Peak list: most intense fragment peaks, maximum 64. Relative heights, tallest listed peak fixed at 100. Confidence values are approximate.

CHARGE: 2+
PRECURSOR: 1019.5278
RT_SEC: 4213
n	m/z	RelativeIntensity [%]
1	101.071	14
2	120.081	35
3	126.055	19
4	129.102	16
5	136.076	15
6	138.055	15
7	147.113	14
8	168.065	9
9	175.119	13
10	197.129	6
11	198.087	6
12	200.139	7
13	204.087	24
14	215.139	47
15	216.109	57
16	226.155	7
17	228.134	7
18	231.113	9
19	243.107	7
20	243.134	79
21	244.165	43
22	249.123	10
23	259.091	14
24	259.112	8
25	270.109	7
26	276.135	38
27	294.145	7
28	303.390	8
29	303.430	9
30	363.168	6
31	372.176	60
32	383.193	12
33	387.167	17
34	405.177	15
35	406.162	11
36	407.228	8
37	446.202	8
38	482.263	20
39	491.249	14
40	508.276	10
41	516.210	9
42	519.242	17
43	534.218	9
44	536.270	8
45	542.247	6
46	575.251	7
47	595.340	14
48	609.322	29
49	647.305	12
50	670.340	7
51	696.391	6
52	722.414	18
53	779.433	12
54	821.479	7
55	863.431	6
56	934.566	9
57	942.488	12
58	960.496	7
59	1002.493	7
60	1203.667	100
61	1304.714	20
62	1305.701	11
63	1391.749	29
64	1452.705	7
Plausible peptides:
#1 IEEFQSTPGDIVITTYPK: 99%
Elemental formula: C93H144N20O31; Calculated mass: 2037.0306 Da; Precursor mass error: +5.1 ppm; Backbone bonds with an ion: 14 of 17; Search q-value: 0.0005; Taxon: Mus musculus; Neutral mass: 2037.041 Da; Residues whose order the peaks leave open: I1-E2, P8-D10
Interpreted peaks:
147.113	y1+
244.165	y2+
407.228	y3+
508.276	y4+
609.322	y5+
722.414	y6+
821.479	y7+
934.566	y8+
1203.667	y11+
1304.714	y12+
1391.749	y13+
243.134	b2+
372.176	b3+
519.242	b4+
647.305	b5+
129.102	y1-H2O+
226.155	y2-H2O+
491.249	y4-NH3+
215.139	a2+
259.091	internal EE
270.109	internal PGD
276.135	internal FQ
363.168	internal FQS
383.193	internal PGDI
387.167	internal EFQ-H2O
405.177	internal EFQ
406.162	internal EEF
482.263	internal PGDIV
534.218	internal EEFQ
101.071	Imm-Q
120.081	Imm-F
136.076	Imm-Y

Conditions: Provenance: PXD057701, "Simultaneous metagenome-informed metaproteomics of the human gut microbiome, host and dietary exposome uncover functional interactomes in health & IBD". Species listed for the study: Homo sapiens and Mus musculus. Peptides were produced with trypsin as the protease. Fragmented using HCD.